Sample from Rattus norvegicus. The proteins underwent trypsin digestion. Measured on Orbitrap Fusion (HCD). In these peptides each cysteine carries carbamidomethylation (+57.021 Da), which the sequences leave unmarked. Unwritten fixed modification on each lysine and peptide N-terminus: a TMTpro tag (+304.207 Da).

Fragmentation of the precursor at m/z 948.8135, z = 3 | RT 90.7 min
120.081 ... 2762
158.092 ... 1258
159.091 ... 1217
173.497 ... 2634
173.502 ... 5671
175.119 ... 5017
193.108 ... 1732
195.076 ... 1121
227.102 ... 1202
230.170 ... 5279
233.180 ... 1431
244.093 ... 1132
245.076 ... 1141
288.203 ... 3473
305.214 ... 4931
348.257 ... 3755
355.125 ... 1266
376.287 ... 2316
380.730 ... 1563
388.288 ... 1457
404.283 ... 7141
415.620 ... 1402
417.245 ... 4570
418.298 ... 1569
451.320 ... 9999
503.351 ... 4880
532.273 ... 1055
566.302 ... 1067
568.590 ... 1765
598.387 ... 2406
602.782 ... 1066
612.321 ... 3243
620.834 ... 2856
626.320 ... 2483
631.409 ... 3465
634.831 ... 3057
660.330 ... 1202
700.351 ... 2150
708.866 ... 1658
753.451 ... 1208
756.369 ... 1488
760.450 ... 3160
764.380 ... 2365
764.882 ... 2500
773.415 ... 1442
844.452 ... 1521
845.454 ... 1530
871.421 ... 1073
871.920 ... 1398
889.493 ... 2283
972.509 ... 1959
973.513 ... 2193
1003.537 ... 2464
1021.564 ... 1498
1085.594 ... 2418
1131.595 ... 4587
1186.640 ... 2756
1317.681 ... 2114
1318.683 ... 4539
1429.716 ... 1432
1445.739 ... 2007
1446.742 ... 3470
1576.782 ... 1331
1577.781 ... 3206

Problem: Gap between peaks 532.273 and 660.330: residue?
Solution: Measured gap 128.057 versus residue mass 128.059: a match to glutamine (Q).

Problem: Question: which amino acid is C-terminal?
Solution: Arginine, R.

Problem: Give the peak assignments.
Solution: 158.092 is y1-NH3 | 175.119 is y1 | 244.093 is int EN | 245.076 is int DE | 288.203 is y2 | 305.214 is whole tag | 376.287 is a1 | 404.283 is b1 | 417.245 is y3 | 503.351 is b2 | 532.273 is y4 | 626.320 is b8-NH3++ | 631.409 is b3 | 634.831 is b8++ | 660.330 is y5 | 700.351 is b9++ | 760.450 is b4 | 764.380 is b10++ | 764.882 is b10++ 13C | 773.415 is y6 | 844.452 is y7 | 845.454 is y7 13C | 871.421 is b12-H2O++ | 871.920 is b12-H2O++ 13C | 889.493 is b5 | 972.509 is y8 | 973.513 is y8 13C | 1003.537 is b6 | 1085.594 is y9 | 1131.595 is b7 | 1186.640 is y10 | 1317.681 is y11 | 1445.739 is y12 | 1446.742 is y12 13C | 1576.782 is y13

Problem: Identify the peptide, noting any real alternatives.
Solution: VVQEENQHMQMTIQALQDELR
Certainty: very high

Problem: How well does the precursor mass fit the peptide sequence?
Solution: Error in ppm: -1.5 (calculated m/z 948.8150).

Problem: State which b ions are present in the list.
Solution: b1, b2, b3, b4, b5, b6, b7, b8, b9 and b10.